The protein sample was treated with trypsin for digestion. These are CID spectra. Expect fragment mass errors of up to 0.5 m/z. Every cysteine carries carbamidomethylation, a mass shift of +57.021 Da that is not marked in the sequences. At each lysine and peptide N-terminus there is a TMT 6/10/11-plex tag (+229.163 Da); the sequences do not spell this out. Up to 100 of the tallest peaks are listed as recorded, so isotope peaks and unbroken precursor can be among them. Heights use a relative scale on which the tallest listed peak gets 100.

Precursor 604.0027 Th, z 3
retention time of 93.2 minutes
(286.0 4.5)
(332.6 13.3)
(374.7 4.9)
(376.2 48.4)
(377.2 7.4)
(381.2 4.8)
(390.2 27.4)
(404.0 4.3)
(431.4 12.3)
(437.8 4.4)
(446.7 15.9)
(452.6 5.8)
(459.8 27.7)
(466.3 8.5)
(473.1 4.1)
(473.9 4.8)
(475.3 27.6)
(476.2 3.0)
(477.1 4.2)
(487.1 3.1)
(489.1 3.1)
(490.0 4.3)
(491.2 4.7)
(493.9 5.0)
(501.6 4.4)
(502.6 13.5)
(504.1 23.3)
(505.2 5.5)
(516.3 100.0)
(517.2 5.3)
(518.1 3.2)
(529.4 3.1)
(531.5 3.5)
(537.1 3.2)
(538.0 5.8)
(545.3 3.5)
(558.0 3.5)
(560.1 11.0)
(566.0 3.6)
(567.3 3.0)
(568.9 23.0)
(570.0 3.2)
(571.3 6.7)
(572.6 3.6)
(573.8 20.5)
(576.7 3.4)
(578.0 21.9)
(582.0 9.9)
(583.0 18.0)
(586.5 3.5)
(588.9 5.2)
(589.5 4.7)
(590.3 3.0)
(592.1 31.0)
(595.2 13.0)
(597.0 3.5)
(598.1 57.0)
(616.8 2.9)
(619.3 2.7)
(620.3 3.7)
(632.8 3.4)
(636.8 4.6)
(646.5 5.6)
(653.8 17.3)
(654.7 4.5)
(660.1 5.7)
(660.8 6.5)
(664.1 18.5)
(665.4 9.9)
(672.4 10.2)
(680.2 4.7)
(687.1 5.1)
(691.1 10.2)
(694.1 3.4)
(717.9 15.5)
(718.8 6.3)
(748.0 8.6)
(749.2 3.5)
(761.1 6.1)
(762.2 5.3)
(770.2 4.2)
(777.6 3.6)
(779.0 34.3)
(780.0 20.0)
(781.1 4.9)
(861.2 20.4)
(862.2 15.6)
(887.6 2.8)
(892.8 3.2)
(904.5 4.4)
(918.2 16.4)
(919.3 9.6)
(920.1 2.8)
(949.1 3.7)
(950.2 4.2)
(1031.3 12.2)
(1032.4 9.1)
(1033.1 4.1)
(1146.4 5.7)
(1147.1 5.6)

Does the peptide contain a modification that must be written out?
Negative.

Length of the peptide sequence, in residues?
Residues: 12.

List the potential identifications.
YGQLGLGIDCQK, firm

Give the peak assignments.
332.6 y(3)^2 | 376.2 y(1) | 377.2 y(1) 13C | 390.2 y(4)^2 | 431.4 b(6)^2 | 446.7 y(5)^2 | 459.8 b(7)^2 | 475.3 y(6)^2 | 504.1 y(2) | 505.2 y(2) 13C | 516.3 b(8)^2 | 560.1 y(8)^2 or b(3)-H2O | 573.8 b(9)^2 | 578.0 b(3) | 598.1 precursor-H2O^3 | 653.8 b(10)^2 | 664.1 y(3) | 691.1 b(4) | 717.9 b(11)^2 | 748.0 b(5) | 749.2 b(5) 13C | 779.0 y(4) | 780.0 y(4) 13C | 861.2 b(6) | 918.2 b(7) | 919.3 b(7) 13C | 1031.3 b(8) | 1032.4 b(8) 13C | 1146.4 b(9)

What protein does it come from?
Probable E3 ubiquitin-protein ligase HERC4 (Herc4, Q6PAV2), residues 166 to 177.